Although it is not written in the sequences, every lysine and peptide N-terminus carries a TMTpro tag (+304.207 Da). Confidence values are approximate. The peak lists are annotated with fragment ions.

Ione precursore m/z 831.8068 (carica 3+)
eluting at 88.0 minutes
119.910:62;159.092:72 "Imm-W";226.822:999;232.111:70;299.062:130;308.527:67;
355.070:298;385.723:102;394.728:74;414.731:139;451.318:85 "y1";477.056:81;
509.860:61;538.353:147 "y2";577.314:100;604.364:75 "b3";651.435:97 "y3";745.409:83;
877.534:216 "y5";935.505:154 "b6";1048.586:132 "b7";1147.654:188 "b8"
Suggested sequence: LN[Deamidated]ATTELVPVSWPEISK
Confidence: probable, 95%
Not ruled out: n/a
Elemental formula: C102[13C]14H187N21[15N]4O34 | Intensity explained: 34% | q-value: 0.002 | Observed mass: 2492.399 Da | Order taken from the database: L1-A3, T4-E6, P9-W12, P13-E14

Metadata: The peptides result from digestion with trypsin. For these measurements the instrument was Orbitrap Fusion Lumos.